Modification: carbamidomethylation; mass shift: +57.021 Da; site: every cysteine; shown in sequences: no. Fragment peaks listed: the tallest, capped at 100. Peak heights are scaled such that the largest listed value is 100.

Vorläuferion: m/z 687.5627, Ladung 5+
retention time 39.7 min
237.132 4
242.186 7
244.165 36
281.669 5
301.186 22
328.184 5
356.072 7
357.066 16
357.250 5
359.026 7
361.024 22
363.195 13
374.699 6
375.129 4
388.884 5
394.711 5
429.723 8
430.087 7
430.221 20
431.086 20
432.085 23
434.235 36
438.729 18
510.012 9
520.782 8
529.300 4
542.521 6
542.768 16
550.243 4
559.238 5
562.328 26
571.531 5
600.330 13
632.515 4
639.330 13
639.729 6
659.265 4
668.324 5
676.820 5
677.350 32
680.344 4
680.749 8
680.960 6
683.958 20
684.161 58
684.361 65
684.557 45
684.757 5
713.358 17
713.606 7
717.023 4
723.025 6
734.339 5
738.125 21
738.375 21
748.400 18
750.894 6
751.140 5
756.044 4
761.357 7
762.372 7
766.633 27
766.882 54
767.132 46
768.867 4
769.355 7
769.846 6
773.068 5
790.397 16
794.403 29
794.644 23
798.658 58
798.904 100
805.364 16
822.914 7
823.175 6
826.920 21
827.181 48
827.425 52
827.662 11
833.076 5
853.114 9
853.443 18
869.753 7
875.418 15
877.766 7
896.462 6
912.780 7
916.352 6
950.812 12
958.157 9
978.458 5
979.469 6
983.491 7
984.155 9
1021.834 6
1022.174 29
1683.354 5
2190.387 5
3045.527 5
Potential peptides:
  KLKDVLLQVDDERRNAEQYKDQADKASTR as its M+1 isotope, 85%
Matched intensity: 31%
Protein: Myosin-9 (MYH9, P35579)
Residues: 1843-1871
Taxon: Homo sapiens
Measured neutral mass: 3432.777 Da (M+1 peak)
Ion assignments: 363.195 is y3 +STR; 434.235 is y4 +A; 562.328 is y5 +K; 281.669 is y5²⁺; 677.350 is y6 +D; 748.400 is y7 +A; 374.699 is y7²⁺; 438.729 is y8²⁺ +Q; 912.780 is y23³⁺; 983.491 is y25³⁺ +VL; 1021.834 is y26³⁺ +D; 242.186 is b2 +KL; 853.114 is b21³⁺; 429.723 is y8-H2O²⁺; 430.221 is y8-NH3²⁺; 761.357 is y13-H2O²⁺; 3045.527 is y26-H2O; 683.958 is p-NH3⁵⁺; 684.161 is p-NH3⁵⁺ M+1; 684.361 is p-NH3⁵⁺ M+2; 684.557 is p-NH3⁵⁺ M+3; 853.443 is b21³⁺ M+1; 1022.174 is y26³⁺ M+1

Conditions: Source organism: Homo sapiens. The sample: clinical group: rheumatoid arthritis; material: CD19+ B cells; method: LC-MS/MS Q Exactive. The digesting enzyme was trypsin. Ion dissociation was performed by HCD.